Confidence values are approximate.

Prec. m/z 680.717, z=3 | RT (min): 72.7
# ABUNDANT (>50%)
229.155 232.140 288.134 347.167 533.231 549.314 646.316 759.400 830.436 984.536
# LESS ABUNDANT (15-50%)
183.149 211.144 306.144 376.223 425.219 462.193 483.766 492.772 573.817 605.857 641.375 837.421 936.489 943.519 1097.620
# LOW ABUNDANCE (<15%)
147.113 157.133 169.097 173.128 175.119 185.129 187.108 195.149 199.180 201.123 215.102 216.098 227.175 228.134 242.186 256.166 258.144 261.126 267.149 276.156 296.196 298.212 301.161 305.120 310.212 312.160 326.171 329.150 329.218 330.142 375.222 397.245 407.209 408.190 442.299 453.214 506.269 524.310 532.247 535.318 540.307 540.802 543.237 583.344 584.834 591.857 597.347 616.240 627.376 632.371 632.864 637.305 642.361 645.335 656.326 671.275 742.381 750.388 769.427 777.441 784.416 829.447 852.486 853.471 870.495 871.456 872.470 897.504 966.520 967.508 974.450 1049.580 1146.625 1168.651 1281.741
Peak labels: int(LA-28) 157.133; a2 173.128; y1 175.119; int(LA) 185.129; int(LL-28) 199.180; b2 201.123; int(TN) 216.098; int(LL) 227.175; int(NL) 228.134; y2 232.140; int(LK) 242.186; b3-18 296.196; int(LLA) 298.212; int(SLK) 329.218; y3-17 330.142; y3 347.167; b7-18^2 376.223; y8-17^2 407.209; b4 442.299; y4 462.193; b9-18^2 483.766; b9^2 492.772; y5 533.231; b10-18^2 540.307; b10-17^2 540.802; int(PETTN) 543.237; b10^2 549.314; b11-17^2 597.347; b11^2 605.857; b12-18^2 632.371; b12-17^2 632.864; b12^2 641.375; y6 646.316; int(PETTNL) 656.326; y7 759.400; y8 830.436; b8-18 852.486; b8-17 853.471; b8 870.495; y9 943.519; b9-18 966.520; b9-17 967.508; b9 984.536; b10 1097.620; b12 1281.741
Proposed sequence: ISLKPETTNLLALLADN[+0.9840]GR 99%
Modified residues: deamidation on N17
Chemical formula: C89H154N24O30
Bond coverage: 13 of 18
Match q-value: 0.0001
Taxon: Psylliodes chrysocephalus
Neutral mass: 2039.129 Da
Stretches of unproven order: I1-S2, L3-K4, P5-T8

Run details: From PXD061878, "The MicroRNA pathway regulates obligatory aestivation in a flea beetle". The material is from Psylliodes chrysocephalus. Conditions of this sample: material: whole body, adult females (pool of 4). For digestion, trypsin was used. Instrument: Q Exactive, HCD.